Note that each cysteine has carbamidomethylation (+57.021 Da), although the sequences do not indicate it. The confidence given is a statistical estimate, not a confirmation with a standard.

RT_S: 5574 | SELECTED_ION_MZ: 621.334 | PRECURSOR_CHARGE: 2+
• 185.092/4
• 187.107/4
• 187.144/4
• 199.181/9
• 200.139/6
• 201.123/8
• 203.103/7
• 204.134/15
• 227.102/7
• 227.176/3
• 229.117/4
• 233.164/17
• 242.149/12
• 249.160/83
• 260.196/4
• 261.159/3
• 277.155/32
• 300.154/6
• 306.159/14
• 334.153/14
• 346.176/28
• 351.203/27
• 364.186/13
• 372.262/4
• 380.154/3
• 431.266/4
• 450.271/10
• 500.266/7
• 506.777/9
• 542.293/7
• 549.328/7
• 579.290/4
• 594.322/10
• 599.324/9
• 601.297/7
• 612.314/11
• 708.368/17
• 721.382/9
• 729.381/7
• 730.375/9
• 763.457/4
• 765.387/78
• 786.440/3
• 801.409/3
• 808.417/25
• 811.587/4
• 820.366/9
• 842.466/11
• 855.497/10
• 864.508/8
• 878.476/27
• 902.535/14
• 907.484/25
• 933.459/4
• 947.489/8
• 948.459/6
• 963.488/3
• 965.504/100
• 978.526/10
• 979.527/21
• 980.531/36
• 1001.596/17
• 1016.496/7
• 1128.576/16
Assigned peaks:
| m/z | ion |
|---|---|
| 204.134 | y2+ |
| 351.203 | y3+ |
| 450.271 | y4+ |
| 594.322 | y6+ |
| 708.368 | y7+ |
| 765.387 | y8+ |
| 878.476 | y9+ |
| 965.504 | y10+ |
| 1128.576 | y11+ |
| 277.155 | b2+ |
| 364.186 | b3+ |
| 187.107 | y2-NH3+ |
| 947.489 | y10-H2O+ |
| 346.176 | b3-H2O+ |
| 249.160 | a2+ |
| 201.123 | internal SI |
Rank 1: LYSIGNGSVFGK
ID confidence: 99%
Mods: none
Chemical formula: C57H88N14O17
Calculated mass: 1240.6452 Da
Matched intensity: 52%
Cleavages seen: 9 of 11
Protein: Malate dehydrogenase, cytoplasmic (MDH1, P40925)
Protein positions: 21-32
Taxon: Homo sapiens
Precursor neutral mass: 1240.653 Da
Order not shown by the fragments: G7-S8, G11-K12

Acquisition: This one is from Homo sapiens. Experimental condition: run type: fraction series; material: cell lysate tryptic digest; method: 2D SCX-RP UHPLC-MS/MS, long gradients; fraction: SCX 20 mM salt step. Fragmentation was carried out by HCD.